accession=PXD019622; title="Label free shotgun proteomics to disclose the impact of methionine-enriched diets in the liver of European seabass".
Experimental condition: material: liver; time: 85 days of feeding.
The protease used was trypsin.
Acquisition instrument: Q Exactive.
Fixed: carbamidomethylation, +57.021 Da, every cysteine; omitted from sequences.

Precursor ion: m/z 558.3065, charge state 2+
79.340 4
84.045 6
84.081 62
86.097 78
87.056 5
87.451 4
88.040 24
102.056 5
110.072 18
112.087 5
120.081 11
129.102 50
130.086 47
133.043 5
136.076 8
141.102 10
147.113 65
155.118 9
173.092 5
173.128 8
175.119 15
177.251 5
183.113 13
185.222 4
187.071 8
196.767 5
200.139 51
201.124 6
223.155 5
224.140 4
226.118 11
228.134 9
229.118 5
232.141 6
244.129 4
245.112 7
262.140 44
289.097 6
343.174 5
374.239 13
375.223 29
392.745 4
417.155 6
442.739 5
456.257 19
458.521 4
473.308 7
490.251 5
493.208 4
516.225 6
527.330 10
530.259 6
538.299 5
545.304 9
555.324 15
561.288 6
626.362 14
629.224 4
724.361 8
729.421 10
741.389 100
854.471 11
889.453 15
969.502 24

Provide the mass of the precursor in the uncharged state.
1114.598 Da; that is (m/z − 1.00728) times 2.

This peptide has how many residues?
Residue count: 10.

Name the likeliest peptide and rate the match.
RDAIVADLDK (prob. 99%)

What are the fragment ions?
m/z 84.08: K-NH3 immonium
m/z 86.10: L/I immonium
m/z 88.04: D immonium
m/z 112.09: R-NH3 immonium
m/z 129.10: y1-H2O
m/z 130.09: y1-NH3
m/z 147.11: y1
m/z 187.07: internal-DA
m/z 201.12: internal-DL-CO
m/z 229.12: internal-DL
m/z 244.13: y2-H2O
m/z 245.11: y2-NH3
m/z 262.14: y2
m/z 343.17: b3
m/z 375.22: y3
m/z 456.26: b4
m/z 490.25: y4
m/z 527.33: a5
m/z 538.30: b5-NH3
m/z 555.32: b5
m/z 561.29: y5
m/z 626.36: b6
m/z 724.36: b7-NH3
m/z 741.39: b7
m/z 854.47: b8
m/z 969.50: b9
Likely interfering peptide: NICQQVNIK, 2+, precursor 558.80. Ions: b2 228.13, y3 374.24, y4 473.31, b4 516.23, y6 729.42, y7 889.45